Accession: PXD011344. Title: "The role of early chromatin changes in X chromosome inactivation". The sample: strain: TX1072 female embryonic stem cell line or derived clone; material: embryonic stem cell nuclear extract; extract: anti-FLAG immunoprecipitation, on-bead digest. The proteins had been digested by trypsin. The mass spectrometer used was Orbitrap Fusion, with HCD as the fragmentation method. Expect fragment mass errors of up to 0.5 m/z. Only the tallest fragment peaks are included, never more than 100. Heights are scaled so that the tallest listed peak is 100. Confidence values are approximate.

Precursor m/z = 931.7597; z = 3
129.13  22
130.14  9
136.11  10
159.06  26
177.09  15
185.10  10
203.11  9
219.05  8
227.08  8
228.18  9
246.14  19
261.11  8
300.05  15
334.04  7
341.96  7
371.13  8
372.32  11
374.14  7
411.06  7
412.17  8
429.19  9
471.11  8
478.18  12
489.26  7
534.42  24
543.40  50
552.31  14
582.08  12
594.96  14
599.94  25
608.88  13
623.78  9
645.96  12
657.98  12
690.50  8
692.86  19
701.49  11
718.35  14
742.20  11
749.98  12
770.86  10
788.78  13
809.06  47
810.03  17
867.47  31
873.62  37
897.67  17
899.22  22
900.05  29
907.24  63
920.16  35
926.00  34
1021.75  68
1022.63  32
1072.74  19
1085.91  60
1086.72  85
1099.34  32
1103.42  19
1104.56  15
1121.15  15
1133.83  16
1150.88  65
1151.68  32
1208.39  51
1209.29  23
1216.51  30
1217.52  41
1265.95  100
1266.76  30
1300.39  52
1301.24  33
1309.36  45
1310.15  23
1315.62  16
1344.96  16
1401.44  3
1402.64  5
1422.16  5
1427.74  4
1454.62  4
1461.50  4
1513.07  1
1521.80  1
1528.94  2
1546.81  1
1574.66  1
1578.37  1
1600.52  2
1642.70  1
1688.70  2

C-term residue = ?
It is serine (S).

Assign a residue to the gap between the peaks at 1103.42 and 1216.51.
The separation is 113.09, consistent with leucine or isoleucine (L/I) at residue mass 113.08.

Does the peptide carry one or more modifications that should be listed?
No reportable modification.

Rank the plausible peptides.
MSDPERGQTTLPFRPVTQEEDDSAS
Conf.: 0.99

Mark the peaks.
177.09 → y2
219.05 → b2
334.04 → b3
1103.42 → b10
552.31 → b10^2
1216.51 → b11
608.88 → b11^2
809.06 → b14^2
907.24 → b16^2
1021.75 → b18^2
1085.91 → b19^2
1150.88 → b20^2
1208.39 → b21^2
1265.95 → b22^2
1309.36 → b23^2
1344.96 → b24^2
159.06 → y2-18
246.14 → y3-18
1315.62 → y12-18
1300.39 → b23-18^2
926.00 → precursor-18^3
1104.56 → b10 13C

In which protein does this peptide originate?
Structural maintenance of chromosomes protein 6 (Smc6, Q924W5), residues 1073 to 1097.

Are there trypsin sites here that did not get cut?
Missed after R6; count 1.

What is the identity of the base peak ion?
m/z 1265.95 corresponds to b22^2, i.e. the first 22 residues (MSDPERGQTTLPFRPVTQEEDD), charge 2+.

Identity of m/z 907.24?
The peak at m/z 907.24 belongs to b16^2, i.e. the first 16 residues (MSDPERGQTTLPFRPV), charge 2+.